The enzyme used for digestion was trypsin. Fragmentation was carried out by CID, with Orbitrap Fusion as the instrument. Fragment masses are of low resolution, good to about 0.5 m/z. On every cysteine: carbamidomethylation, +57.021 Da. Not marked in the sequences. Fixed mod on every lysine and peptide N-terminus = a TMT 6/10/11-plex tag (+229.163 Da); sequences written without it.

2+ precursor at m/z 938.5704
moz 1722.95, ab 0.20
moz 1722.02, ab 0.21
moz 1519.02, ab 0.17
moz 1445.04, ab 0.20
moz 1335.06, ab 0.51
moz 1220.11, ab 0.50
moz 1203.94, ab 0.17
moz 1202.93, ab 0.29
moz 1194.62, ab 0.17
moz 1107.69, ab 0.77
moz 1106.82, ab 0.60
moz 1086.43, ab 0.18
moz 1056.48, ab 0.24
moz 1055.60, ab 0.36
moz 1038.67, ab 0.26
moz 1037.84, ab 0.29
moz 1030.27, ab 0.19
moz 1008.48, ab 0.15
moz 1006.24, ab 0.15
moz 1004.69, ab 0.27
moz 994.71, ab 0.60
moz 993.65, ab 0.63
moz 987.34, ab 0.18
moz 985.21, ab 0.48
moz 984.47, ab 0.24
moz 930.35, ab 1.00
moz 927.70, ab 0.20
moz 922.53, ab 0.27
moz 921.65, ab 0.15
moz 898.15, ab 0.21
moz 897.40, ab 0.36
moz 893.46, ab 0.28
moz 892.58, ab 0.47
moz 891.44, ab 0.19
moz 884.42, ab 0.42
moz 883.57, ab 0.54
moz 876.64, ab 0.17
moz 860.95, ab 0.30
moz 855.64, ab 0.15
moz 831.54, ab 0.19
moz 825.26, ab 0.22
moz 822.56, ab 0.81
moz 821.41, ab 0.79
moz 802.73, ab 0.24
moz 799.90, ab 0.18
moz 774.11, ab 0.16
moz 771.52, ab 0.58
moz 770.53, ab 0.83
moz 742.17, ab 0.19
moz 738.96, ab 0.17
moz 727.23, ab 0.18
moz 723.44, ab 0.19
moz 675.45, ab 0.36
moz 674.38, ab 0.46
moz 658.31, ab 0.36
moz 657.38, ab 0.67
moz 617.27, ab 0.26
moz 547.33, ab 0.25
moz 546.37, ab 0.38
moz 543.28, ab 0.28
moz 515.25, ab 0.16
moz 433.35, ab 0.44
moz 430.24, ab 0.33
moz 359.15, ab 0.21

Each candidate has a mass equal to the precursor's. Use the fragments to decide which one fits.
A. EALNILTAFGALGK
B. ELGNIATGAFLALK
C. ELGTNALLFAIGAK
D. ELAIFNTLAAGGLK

EALNILTAFGALGK, candidate A.

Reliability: 0.99
Peak annotations: 770.53: b5; 821.41: y6; 657.38: b4; 993.65: y8; 1106.82: y9; 883.57: b6; 892.58: y7; 674.38: y5; 433.35: y2; 546.37: y3; 658.31: b4 M+1; 1055.60: b8; 430.24: b2; 543.28: b3; 893.46: y7 M+1; 984.47: b7; 1056.48: b8 M+1; 359.15: b1; 515.25: a3; 855.64: a6